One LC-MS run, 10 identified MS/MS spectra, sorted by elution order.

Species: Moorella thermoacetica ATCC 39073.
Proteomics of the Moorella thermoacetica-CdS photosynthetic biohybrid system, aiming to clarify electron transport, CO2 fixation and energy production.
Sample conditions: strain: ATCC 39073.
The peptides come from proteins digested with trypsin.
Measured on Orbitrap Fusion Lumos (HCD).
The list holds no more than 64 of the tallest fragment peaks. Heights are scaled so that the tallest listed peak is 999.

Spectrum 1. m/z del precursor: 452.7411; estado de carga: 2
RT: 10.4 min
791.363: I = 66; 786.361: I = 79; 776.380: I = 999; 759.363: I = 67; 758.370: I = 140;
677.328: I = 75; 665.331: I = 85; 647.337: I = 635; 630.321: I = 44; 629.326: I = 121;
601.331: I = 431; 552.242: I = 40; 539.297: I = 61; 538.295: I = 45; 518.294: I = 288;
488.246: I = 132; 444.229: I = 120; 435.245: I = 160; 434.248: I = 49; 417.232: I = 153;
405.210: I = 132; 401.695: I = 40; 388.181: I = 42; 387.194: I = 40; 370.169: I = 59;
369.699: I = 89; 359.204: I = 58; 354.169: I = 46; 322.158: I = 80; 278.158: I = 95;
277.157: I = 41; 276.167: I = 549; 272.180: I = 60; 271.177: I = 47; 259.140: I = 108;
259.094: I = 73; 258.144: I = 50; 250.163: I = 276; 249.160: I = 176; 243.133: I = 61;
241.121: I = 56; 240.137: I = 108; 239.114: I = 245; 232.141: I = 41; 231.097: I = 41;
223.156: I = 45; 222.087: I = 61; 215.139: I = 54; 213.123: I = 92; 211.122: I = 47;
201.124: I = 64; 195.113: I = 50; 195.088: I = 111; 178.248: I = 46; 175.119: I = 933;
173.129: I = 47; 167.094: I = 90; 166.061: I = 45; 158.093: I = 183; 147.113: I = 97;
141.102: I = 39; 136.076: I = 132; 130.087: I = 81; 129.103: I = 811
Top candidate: KEEIETR - high
Fragment matches: y6 = 776.380, y1 = 175.119, y5 = 647.337, y2 = 276.167, y4 = 518.294, y1-17 = 158.093, y6-18 = 758.370, y3 = 405.210, prec-17^2 = 444.229, y2-17 = 259.140, b2-18 = 240.137, internal-EE = 259.094, internal-EI = 243.133, b2-17 = 241.121, internal-EI-28 = 215.139, b2 = 258.144, y3-17 = 388.181, internal-ET = 231.097

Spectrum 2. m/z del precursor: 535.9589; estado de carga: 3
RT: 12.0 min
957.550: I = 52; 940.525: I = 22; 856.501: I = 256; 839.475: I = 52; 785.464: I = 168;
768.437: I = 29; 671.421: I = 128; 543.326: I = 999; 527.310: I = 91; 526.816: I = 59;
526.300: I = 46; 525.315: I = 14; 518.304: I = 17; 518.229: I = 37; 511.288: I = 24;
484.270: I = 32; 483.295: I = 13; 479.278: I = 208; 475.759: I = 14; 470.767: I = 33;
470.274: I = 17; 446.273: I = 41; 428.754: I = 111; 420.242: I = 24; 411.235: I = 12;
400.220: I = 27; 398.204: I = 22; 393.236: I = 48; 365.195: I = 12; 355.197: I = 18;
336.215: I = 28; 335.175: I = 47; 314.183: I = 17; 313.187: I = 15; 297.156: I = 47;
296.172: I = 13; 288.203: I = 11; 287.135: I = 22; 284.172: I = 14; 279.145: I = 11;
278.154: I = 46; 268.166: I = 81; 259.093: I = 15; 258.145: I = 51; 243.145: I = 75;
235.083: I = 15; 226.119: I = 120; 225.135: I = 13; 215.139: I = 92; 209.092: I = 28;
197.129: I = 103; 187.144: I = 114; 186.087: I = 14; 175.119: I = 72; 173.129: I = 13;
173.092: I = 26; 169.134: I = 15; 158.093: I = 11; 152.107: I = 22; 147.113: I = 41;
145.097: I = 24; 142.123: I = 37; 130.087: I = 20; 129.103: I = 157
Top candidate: INHLTEHLQVHHK - fairly high
Fragment matches: y1-18 = 129.103, y1 = 147.113, y1-17 = 130.087, y2 = 284.172, b3 = 365.195

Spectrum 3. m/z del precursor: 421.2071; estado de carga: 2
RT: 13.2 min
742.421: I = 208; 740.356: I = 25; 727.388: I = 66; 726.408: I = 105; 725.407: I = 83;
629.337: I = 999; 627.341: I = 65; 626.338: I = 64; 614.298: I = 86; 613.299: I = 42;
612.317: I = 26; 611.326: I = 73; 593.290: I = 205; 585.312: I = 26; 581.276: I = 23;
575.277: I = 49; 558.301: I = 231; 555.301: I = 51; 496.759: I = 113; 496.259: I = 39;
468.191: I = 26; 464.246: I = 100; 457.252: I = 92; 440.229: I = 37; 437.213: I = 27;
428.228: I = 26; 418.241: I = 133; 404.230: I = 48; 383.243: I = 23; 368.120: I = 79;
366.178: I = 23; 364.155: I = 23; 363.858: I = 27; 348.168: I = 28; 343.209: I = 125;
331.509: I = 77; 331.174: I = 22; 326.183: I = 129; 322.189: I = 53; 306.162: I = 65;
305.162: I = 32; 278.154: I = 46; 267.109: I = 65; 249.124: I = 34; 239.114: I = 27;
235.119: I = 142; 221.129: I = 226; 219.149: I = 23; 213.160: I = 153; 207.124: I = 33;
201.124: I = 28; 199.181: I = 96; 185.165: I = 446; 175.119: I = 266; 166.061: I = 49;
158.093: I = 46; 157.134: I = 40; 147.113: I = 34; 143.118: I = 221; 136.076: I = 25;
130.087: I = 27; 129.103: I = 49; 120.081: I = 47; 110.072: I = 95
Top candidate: TFETSTR - high
Fragment matches: y1 = 175.119, a2 = 221.129, y5 = 593.290, y4 = 464.246, y5-18 = 575.277, imm. F = 120.081, y1-17 = 158.093, b2 = 249.124, y6 = 740.356
Apparently also in the isolation window: VLATNPAR [z=2] - b2 = 213.160, y3 = 343.209, y4 = 457.252, y5 = 558.301, y6 = 629.337, y7 = 742.421

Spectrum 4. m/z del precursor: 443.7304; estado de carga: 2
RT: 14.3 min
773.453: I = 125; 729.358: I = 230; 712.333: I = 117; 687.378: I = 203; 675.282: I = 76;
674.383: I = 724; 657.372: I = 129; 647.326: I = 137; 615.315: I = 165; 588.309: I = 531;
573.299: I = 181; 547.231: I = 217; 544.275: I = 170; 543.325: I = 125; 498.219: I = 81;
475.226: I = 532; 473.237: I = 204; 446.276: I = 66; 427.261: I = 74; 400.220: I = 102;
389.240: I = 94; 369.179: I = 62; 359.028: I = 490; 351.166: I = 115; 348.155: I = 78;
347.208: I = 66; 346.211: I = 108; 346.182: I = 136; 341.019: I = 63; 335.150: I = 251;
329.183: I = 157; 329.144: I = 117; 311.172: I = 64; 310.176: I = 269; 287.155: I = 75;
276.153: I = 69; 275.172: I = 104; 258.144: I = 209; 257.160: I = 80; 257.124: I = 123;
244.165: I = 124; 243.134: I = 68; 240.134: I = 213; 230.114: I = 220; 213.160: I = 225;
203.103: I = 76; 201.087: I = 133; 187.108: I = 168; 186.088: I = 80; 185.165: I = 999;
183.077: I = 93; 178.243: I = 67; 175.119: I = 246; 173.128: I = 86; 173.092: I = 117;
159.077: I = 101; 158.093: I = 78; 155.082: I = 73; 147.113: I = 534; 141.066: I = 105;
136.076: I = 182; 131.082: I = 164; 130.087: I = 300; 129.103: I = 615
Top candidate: [-17.0265]-QKEELEK - high
Fragment matches: y1-18 = 129.103, y1 = 147.113, y1-17 = 130.087, b2 = 240.134, y2-18 = 258.144, y5 = 647.326, b3-18 = 351.166, y3 = 389.240, b4 = 498.219, y2 = 276.153, b3 = 369.179
Apparently also in the isolation window: EAVIENGR [z=2] - y1 = 175.119, b2 = 201.087, y3 = 346.182, y4 = 475.226, y5 = 588.309, y6 = 687.378

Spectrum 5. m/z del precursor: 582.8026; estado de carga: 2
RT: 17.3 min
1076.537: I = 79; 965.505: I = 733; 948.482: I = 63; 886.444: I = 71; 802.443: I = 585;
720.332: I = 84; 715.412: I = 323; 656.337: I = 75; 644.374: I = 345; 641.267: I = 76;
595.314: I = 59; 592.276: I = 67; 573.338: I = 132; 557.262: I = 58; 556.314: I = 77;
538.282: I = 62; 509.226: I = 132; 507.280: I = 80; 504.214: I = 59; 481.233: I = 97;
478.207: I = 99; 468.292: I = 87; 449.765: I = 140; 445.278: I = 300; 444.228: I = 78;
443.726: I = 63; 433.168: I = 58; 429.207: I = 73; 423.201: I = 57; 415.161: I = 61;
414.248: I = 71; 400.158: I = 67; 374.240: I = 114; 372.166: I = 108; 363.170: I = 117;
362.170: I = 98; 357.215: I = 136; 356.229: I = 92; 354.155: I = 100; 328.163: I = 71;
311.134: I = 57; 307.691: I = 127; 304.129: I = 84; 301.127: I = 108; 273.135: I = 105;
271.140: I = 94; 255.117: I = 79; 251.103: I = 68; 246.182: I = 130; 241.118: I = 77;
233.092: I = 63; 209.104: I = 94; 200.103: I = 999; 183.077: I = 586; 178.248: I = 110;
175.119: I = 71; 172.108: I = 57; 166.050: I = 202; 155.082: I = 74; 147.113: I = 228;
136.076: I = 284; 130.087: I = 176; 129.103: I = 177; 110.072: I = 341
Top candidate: AQYSAAQAQVK - high
Fragment matches: b2 = 200.103, y9 = 965.505, b2-17 = 183.077, y8 = 802.443, y6 = 644.374, y7 = 715.412, y4 = 445.278, imm. Y = 136.076, y1 = 147.113, y1-18 = 129.103, y1-17 = 130.087, y3-17 = 357.215, y5 = 573.338, y2 = 246.182, b3 = 363.170, y3 = 374.240, internal-AAQ = 271.140, y3-18 = 356.229, b7 = 720.332, y10-17 = 1076.537, y5-17 = 556.314, internal-QAQ = 328.163, internal-YS = 251.103, b6 = 592.276, internal-YS-18 = 233.092, y9-17 = 948.482, y10-18^2 = 538.282, b5-17 = 504.214, b4-17 = 433.168, a2 = 172.108

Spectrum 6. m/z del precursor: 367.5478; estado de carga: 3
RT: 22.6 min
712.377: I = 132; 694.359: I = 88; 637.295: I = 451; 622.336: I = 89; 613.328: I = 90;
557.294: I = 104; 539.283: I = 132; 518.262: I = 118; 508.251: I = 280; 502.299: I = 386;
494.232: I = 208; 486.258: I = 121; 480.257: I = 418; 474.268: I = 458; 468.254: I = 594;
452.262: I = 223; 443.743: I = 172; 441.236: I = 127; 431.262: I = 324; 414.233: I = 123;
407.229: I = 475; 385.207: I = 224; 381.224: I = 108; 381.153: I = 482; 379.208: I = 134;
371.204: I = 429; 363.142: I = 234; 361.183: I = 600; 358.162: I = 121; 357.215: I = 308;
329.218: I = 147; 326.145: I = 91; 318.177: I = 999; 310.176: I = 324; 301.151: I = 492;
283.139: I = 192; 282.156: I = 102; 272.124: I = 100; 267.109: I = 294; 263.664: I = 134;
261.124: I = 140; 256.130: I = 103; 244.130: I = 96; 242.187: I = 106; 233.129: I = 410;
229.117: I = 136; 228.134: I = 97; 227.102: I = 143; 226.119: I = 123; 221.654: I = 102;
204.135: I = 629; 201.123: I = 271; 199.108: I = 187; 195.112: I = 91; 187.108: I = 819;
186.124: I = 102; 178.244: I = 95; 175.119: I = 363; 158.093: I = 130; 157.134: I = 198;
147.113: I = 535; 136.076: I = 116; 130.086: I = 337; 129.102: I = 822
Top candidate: LKDLEAINGK - high
Fragment matches: y3 = 318.177, y1-18 = 129.102, y2-17 = 187.108, y2 = 204.135, y1 = 147.113, y3-17 = 301.151, y5 = 502.299, y1-17 = 130.086, y4 = 431.262, b3 = 357.215, a3 = 329.218, y4-17 = 414.233, internal-KDLE = 486.258, internal-DLE = 358.162, b2 = 242.187, y2-18 = 186.124, y6-18 = 613.328

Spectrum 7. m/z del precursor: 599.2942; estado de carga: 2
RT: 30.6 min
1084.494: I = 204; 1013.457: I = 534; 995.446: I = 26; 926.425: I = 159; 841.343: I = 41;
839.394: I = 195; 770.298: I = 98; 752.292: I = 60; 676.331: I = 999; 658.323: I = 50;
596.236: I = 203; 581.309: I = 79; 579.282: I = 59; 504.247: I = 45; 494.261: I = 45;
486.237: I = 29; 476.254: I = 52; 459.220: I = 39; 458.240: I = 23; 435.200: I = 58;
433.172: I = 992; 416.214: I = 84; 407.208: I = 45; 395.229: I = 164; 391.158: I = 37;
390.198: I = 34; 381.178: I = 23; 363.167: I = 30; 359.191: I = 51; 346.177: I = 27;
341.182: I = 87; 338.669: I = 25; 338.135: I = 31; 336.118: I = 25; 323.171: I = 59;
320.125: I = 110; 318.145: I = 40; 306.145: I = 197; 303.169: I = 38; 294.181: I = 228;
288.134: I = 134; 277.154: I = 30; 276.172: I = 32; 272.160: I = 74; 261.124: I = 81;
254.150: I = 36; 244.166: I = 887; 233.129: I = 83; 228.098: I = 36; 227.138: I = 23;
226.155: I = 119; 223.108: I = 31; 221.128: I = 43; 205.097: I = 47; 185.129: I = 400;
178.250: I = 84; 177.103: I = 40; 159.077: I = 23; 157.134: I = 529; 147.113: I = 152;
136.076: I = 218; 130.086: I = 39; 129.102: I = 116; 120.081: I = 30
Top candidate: LASSYPYGDPK - high
Fragment matches: y6 = 676.331, internal-PYGD = 433.172, y2 = 244.166, y9 = 1013.457, a2 = 157.134, b2 = 185.129, imm. Y = 136.076, y10 = 1084.494, b8 = 839.394, y8 = 926.425, y1 = 147.113, y2-18 = 226.155, y1-18 = 129.102, internal-SSY-18 = 320.125, b4-18 = 341.182, y4 = 416.214, internal-YP-28 = 233.129, internal-YP = 261.124, b3 = 272.160, y5 = 579.282, b4 = 359.191, y6-18 = 658.323, b5-18 = 504.247, internal-PYG = 318.145, y1-17 = 130.086, b3-18 = 254.150, internal-SSY = 338.135, y9-18 = 995.446, internal-YGD = 336.118, y6^2 = 338.669, y2-17 = 227.138, internal-AS = 159.077

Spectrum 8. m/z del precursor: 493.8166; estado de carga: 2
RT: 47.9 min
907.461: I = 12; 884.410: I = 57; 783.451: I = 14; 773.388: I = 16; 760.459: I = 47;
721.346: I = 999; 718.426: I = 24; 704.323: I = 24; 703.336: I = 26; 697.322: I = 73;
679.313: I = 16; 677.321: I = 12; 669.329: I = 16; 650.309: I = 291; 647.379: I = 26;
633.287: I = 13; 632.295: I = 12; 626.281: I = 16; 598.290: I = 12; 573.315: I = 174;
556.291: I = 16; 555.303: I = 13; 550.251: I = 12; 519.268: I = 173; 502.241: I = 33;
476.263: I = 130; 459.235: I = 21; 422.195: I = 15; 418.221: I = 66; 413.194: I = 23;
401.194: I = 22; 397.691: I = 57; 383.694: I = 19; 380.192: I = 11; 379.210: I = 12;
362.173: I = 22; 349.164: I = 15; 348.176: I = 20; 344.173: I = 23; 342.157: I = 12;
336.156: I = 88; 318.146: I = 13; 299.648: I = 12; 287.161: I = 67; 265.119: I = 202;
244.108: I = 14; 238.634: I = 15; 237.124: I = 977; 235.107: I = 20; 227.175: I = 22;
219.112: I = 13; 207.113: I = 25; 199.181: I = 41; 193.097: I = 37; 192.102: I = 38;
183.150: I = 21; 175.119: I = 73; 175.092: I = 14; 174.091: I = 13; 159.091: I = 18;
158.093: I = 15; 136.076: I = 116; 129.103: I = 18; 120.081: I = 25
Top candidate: ILLTTLNAK - fairly high
Fragment matches: y7 = 760.459, a2 = 199.181, y6 = 647.379, b2 = 227.175, y1-18 = 129.103
Apparently also in the isolation window: FHHGFAPLPPGFR [z=3] - y1 = 175.119, y3 = 379.210, b3 = 422.195, y4 = 476.263, y5 = 573.315, b5 = 626.281, b6 = 697.322, y7 = 783.451, b8 = 907.461

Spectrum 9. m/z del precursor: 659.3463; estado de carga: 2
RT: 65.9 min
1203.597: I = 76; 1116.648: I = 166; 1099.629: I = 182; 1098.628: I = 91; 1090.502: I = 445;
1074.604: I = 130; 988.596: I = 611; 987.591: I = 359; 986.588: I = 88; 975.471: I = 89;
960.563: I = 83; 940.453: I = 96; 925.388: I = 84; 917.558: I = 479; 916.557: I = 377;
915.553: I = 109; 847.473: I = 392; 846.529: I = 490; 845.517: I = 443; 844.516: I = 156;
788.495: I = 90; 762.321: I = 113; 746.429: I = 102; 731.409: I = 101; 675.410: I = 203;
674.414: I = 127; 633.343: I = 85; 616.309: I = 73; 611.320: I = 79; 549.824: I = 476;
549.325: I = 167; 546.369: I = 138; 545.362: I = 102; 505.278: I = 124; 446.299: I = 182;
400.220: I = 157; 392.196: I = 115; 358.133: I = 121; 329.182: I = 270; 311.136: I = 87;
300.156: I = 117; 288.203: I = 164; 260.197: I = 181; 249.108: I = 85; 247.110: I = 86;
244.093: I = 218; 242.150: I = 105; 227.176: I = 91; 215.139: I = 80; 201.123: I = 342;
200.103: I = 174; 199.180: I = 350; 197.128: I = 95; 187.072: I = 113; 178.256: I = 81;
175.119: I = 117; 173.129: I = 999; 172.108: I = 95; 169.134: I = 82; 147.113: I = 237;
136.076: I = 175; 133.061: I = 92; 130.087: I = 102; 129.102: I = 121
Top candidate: DQNITLQIGGMK - fairly high
Fragment matches: y8 = 847.473, y1 = 147.113, b2 = 244.093, y10 = 1074.604, y5 = 505.278, y1-18 = 129.102, b3 = 358.133, y4 = 392.196, y1-17 = 130.087, y7 = 746.429, y6 = 633.343, y9 = 960.563, y6-17 = 616.309
Apparently also in the isolation window: SLQAAGLEVSVIK [z=2] - b2 = 201.123, y2 = 260.197, b3 = 329.182, b4 = 400.220, y4 = 446.299, y6 = 674.414, y8 = 844.516, y9 = 915.553, y10 = 986.588

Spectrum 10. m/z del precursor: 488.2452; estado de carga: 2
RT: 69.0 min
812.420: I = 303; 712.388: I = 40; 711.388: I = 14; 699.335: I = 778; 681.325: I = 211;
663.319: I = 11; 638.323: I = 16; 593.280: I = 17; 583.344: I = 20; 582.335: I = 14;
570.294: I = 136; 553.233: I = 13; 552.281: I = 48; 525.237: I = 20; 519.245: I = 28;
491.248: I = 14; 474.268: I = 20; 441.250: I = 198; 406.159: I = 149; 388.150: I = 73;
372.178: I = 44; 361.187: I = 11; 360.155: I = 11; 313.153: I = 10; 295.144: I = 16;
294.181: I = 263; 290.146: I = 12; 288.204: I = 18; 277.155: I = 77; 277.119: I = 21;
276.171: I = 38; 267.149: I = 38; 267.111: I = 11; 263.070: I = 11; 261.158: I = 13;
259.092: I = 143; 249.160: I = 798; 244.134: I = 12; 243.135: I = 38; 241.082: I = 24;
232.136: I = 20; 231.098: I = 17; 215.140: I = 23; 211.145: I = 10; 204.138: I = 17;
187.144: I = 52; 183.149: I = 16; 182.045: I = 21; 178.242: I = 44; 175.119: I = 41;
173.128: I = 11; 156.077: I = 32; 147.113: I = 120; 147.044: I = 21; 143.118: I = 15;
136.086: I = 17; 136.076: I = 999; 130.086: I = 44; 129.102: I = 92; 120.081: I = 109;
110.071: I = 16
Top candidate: YIEEFFK - high
Fragment matches: imm. Y = 136.076, a2 = 249.160, y5 = 699.335, y6 = 812.420, y2 = 294.181, y5-18 = 681.325, y3 = 441.250, internal-EEF = 406.159, internal-EE = 259.092, y4 = 570.294, y1 = 147.113, imm. F = 120.081, y1-18 = 129.102, b2 = 277.155, internal-EEF-18 = 388.150, y4-18 = 552.281, internal-IEE = 372.178, y1-17 = 130.086, internal-FF-28 = 267.149, internal-IE = 243.135, y2-18 = 276.171, internal-IEEF = 519.245, internal-EE-18 = 241.082, internal-IE-28 = 215.140, internal-EF = 277.119, internal-EE-28 = 231.098, internal-FF = 295.144, internal-EEFF = 553.233